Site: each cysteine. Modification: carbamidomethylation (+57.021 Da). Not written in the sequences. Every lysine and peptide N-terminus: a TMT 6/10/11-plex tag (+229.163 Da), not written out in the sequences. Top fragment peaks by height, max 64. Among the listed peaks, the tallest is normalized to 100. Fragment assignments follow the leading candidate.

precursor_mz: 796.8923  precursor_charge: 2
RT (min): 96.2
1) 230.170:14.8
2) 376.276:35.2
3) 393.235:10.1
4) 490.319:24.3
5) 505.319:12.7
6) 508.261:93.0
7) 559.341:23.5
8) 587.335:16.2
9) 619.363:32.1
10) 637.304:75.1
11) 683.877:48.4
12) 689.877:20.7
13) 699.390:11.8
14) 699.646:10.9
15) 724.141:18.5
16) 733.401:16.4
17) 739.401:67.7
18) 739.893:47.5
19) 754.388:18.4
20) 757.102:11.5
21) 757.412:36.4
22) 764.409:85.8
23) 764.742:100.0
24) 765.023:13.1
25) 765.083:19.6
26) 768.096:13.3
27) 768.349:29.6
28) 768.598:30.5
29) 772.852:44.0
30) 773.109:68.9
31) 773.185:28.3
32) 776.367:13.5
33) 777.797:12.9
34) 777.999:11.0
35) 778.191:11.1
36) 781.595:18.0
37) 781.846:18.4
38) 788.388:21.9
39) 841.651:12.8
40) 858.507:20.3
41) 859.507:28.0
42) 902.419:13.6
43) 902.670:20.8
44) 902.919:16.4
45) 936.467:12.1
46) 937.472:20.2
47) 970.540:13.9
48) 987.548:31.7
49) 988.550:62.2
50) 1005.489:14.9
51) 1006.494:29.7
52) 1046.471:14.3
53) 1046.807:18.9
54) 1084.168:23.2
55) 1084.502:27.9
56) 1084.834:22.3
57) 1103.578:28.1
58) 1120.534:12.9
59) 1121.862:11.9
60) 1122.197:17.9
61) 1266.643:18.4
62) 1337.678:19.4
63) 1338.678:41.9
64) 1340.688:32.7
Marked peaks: 376.276 -> y1+ | 490.319 -> y2+ | 393.235 -> b1+ | 508.261 -> b2+ | 637.304 -> b3+ | 936.467 -> b5+ | 559.341 -> y3-H3PO4+ | 858.507 -> y5-H3PO4+ | 987.548 -> y6-H3PO4+ | 1005.489 -> b6-H3PO4+ | 230.170 -> whole tag
Top candidate: YDEIWS[+79.9663]NK
Confidence: secure
Also possible: none
Theoretical neutral mass: 1591.7689 Da | Cleavages seen: 6 of 7 | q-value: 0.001 | Source protein: Protein phosphatase PPM12, putative (PF3D7_0704800, Q8IC22) | Observed mass: 1591.770 Da | Order not shown by the fragments: I4-W5

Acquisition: Organism of origin: Plasmodium falciparum 3D7. Enzymatic digestion was performed using trypsin. MS instrument: Orbitrap Eclipse | fragmentation: CID.